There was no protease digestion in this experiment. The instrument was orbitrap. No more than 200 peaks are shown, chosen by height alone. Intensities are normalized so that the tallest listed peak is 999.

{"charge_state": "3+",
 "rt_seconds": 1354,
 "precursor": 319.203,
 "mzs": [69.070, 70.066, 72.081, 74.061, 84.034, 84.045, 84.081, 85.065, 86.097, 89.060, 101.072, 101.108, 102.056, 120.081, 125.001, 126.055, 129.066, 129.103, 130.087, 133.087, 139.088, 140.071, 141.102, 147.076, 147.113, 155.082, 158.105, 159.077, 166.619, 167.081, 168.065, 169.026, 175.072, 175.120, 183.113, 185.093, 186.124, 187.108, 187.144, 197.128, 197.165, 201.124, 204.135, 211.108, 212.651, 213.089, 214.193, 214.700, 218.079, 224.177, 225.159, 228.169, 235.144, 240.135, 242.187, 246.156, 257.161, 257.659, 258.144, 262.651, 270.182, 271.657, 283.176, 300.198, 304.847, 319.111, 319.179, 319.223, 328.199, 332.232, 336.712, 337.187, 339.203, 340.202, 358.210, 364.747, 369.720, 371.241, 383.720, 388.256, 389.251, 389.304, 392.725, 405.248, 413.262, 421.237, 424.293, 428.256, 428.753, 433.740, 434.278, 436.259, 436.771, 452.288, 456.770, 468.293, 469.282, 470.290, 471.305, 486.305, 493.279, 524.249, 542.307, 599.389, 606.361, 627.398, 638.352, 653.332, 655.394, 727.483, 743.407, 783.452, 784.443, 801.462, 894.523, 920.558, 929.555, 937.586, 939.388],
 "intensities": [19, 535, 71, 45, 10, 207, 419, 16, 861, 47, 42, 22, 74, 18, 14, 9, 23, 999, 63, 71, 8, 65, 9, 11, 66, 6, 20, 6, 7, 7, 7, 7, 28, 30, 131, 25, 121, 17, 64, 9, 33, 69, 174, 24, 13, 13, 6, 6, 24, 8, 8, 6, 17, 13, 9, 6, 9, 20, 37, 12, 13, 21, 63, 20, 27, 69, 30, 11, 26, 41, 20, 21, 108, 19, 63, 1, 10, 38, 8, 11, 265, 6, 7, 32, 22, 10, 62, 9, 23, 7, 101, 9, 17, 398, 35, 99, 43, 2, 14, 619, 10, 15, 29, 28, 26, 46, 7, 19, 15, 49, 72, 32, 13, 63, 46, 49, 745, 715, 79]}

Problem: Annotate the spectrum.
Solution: 147.113: y1; 74.061: y1^2+; 204.135: y2; 332.232: y3; 166.619: y3^2+; 389.251: y4; 486.305: y5; 599.389: y6; 300.198: y6^2+; 727.483: y7; 405.248: b8^2+; 129.103: y1-18; 130.087: y1-17; 186.124: y2-18; 187.108: y2-17; 158.105: y3-17^2+; 371.241: y4-18; 469.282: y5-17; 235.144: y5-17^2+; 211.108: b2-18; 339.203: b3-18; 452.288: b4-18; 606.361: b6-18; 102.056: a1; 201.124: a2; 155.082: internal PG; 214.193: internal KL-28; 228.169: internal VK; 242.187: internal KL; 283.176: internal PGK; 70.066: imm P; 72.081: imm V; 84.045: imm E-18; 84.081: imm K-17; 86.097: imm L/I; 101.108: imm K

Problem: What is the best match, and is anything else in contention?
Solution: EVKLPGKGK [confident]

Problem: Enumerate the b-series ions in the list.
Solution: b8.